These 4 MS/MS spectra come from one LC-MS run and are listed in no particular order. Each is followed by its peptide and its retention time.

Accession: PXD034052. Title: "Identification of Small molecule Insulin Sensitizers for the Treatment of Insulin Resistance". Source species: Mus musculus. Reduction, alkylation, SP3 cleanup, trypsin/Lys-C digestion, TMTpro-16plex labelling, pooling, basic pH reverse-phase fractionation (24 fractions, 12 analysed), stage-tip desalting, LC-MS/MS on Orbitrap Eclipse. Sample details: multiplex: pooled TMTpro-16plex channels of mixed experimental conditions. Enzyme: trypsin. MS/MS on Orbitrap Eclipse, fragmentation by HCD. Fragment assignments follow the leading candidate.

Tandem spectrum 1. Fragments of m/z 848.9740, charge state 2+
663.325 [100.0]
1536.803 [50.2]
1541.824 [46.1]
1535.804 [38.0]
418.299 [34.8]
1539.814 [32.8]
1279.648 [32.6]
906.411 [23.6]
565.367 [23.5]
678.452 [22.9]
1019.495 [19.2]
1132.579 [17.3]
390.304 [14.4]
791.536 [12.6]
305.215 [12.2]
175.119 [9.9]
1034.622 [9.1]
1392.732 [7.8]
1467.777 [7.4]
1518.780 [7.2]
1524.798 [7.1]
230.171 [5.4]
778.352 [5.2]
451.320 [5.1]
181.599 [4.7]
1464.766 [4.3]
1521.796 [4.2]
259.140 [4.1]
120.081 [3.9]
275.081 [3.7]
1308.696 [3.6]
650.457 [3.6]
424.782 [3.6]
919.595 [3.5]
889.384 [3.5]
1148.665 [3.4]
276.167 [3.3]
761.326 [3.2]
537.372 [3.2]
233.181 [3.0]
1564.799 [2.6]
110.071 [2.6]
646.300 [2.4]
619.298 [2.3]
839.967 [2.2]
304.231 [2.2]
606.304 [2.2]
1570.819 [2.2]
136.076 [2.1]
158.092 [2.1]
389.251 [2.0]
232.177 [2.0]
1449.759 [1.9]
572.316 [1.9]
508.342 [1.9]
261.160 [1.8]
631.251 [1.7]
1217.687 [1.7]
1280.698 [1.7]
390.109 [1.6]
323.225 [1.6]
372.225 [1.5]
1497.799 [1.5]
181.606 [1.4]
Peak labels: {"175.12": "y1", "276.17": "y2", "389.25": "y3", "606.30": "y5", "663.33": "y6", "778.35": "y7", "906.41": "y9", "1019.50": "y10", "1132.58": "y11", "1279.65": "y12", "418.30": "b1", "565.37": "b2", "678.45": "b3", "791.54": "b4", "919.60": "b6", "1034.62": "b7", "1148.67": "b9", "1308.70": "b10", "158.09": "y1-NH3", "259.14": "y2-NH3", "372.23": "y3-NH3", "646.30": "y6-NH3", "761.33": "y7-NH3", "889.38": "y9-NH3", "390.30": "a1", "537.37": "a2", "650.46": "a3", "1280.70": "a10", "839.97": "prec-H2O(2+)", "261.16": "int FL", "275.08": "int GGC(+57.02)", "390.11": "int DGGC(+57.02)", "120.08": "F immonium", "305.22": "tag ion"}
Match: (+304.21)-LFLLGADGGC(+57.02)ITR (confidence 99%)
RT (min): 57.2

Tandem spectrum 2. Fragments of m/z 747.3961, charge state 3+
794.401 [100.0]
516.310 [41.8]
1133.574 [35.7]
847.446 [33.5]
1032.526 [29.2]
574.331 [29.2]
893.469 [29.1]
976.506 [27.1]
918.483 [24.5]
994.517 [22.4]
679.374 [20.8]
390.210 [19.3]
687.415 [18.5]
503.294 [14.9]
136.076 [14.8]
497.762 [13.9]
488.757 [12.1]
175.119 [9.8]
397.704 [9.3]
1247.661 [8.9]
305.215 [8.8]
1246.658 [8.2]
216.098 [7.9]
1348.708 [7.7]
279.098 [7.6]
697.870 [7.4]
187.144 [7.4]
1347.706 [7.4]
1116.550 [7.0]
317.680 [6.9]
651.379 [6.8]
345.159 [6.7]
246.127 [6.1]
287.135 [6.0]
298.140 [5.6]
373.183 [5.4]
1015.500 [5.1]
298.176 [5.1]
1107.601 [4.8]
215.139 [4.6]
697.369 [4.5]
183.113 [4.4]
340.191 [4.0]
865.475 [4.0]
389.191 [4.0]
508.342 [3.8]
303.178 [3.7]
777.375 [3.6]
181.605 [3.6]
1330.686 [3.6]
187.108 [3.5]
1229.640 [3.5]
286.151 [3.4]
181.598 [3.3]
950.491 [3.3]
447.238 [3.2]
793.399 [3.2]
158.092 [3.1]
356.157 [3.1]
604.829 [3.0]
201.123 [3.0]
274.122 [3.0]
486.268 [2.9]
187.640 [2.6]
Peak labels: {"175.12": "y1", "303.18": "y2", "390.21": "y3", "503.29": "y4", "574.33": "y5", "687.42": "y6", "847.45": "y7", "918.48": "y8", "1032.53": "y9", "1133.57": "y10", "1246.66": "y11", "1347.71": "y12", "516.31": "b2", "679.37": "b3", "794.40": "b4", "893.47": "b5", "994.52": "b6", "1107.60": "b7", "158.09": "y1-NH3", "286.15": "y2-NH3", "373.18": "y3-NH3", "486.27": "y4-NH3", "1015.50": "y9-NH3", "1116.55": "y10-NH3", "1229.64": "y11-NH3", "1330.69": "y12-NH3", "777.38": "b4-NH3", "976.51": "b6-H2O", "651.38": "a3", "865.48": "a5", "183.11": "int VT-H2O", "187.14": "int TL-CO", "201.12": "int VT", "215.14": "int TL", "216.10": "int TN", "246.13": "int C(+57.02)I-CO", "274.12": "int C(+57.02)I", "279.10": "int YD", "287.14": "int TNA", "345.16": "int AC(+57.02)I", "136.08": "Y immonium", "305.22": "tag ion", "1247.66": "y11+i", "1348.71": "y12+i"}
Match: (+304.21)-PNYDVTLTNAC(+57.02)IALSQR (confidence 99%)
RT (min): 43.3

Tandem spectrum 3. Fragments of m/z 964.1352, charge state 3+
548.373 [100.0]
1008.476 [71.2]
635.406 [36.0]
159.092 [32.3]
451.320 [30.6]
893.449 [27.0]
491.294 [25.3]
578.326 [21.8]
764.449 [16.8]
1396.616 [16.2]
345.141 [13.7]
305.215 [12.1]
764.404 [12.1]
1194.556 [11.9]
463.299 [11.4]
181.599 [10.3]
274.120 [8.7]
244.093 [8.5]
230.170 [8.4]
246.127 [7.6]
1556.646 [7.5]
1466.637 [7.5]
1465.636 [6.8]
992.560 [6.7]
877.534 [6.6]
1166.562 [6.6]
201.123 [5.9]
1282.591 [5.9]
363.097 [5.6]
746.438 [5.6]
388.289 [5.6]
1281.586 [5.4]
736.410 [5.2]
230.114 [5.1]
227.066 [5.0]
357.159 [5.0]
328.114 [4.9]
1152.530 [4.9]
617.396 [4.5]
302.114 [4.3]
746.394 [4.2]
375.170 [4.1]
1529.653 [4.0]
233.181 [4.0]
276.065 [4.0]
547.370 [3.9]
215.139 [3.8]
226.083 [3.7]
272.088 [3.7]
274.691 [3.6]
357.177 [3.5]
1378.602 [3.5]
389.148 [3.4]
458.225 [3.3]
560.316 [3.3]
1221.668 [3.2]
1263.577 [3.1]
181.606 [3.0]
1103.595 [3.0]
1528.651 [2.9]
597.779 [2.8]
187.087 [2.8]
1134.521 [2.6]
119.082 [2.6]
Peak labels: {"451.32": "y1", "548.37": "y2", "274.69": "y2(2+)", "635.41": "y3", "764.45": "y4", "877.53": "y5", "992.56": "y6", "1221.67": "y8", "491.29": "b1", "578.33": "b2", "764.40": "b3", "893.45": "b4", "1008.48": "b5", "1194.56": "b6", "1281.59": "b7", "1396.62": "b8", "1556.65": "b9", "617.40": "y3-H2O", "746.44": "y4-H2O", "1103.60": "y7-NH3", "560.32": "b2-H2O", "746.39": "b3-H2O", "1263.58": "b7-H2O", "1378.60": "b8-H2O", "463.30": "a1", "736.41": "a3", "1166.56": "a6", "1528.65": "a9", "215.14": "int LT", "230.11": "int TQ", "244.09": "int QD", "274.12": "int SW", "276.07": "int DC(+57.02)", "302.11": "int DW", "345.14": "int TQD", "357.16": "int C(+57.02)LT-H2O", "357.18": "int QDL", "363.10": "int SDC(+57.02)", "375.17": "int C(+57.02)LT", "389.15": "int DWS", "458.23": "int LTQD", "159.09": "W immonium", "305.22": "tag ion", "1282.59": "b7+i", "1529.65": "a9+i"}
Match: (+304.21)-WSWEDWSDC(+57.02)LTQDLESPK(+304.21) (confidence 99%)
RT (min): 84.4

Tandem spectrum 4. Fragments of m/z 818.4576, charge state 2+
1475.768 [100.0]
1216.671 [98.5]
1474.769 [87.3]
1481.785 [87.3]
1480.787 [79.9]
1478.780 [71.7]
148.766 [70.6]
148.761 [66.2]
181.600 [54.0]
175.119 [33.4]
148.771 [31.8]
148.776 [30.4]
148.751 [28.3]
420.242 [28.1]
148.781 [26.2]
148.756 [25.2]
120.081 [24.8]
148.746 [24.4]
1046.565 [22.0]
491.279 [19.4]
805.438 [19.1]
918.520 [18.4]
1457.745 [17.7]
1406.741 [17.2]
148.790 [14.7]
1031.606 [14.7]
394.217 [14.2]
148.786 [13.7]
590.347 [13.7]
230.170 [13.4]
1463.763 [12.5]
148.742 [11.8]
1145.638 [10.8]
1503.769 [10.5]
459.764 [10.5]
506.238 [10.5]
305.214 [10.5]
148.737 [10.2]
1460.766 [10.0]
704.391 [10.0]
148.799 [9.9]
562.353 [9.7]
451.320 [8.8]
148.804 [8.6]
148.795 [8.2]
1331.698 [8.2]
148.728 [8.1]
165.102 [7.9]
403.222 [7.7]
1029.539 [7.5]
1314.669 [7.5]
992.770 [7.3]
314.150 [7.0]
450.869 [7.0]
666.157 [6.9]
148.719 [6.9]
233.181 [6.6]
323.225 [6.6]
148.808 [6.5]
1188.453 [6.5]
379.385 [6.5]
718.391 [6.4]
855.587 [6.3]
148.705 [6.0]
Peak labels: {"175.12": "y1", "506.24": "y4", "718.39": "y6", "1046.57": "y9", "1145.64": "y10", "1216.67": "y11", "420.24": "b1", "491.28": "b2", "590.35": "b3", "704.39": "b4", "805.44": "b5", "918.52": "b6", "1031.61": "b7", "1029.54": "y9-NH3", "562.35": "a3", "305.21": "tag ion"}
Match: (+304.21)-DAVNTLLVMAER (confidence 99%)
RT (min): 54.2